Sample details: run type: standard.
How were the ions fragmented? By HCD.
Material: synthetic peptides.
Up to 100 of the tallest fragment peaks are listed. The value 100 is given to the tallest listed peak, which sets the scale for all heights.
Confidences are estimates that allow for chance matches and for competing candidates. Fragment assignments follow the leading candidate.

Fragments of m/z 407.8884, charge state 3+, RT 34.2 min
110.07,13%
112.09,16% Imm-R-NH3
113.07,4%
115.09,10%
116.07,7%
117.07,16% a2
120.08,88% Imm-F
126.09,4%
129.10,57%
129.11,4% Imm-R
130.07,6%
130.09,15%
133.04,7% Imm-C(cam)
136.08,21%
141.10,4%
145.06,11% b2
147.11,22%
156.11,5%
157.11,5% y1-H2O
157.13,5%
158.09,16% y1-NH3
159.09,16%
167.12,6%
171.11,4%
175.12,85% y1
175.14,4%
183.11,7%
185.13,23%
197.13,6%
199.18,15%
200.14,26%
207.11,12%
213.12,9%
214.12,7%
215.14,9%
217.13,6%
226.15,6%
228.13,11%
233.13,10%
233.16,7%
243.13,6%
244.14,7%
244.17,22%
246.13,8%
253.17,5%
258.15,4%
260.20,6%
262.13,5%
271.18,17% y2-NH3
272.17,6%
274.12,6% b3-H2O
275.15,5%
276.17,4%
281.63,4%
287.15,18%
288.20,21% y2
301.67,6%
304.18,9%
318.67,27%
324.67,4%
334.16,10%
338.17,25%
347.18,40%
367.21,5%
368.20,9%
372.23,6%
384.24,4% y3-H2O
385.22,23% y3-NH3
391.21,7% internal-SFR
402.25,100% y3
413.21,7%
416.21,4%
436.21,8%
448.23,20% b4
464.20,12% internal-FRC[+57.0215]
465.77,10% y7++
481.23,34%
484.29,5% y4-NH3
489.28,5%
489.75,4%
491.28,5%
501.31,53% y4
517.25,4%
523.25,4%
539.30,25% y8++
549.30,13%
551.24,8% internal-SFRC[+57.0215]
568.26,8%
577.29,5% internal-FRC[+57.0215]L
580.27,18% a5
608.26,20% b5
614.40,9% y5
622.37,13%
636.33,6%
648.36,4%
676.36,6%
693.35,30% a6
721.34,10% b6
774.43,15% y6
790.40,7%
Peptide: GSFRC[+57.0215]LVNLR
Conf.: very high, 99%
Next best: n/a
Elemental formula: C52H88N18O14S
Theoretical neutral mass: 1220.6448 Da
Mass error: -1.2 ppm
Intensity explained: 48%
Backbone bonds with an ion: 8 of 9
Measured neutral mass: 1220.643 Da
Residues whose order the peaks leave open: G1-S2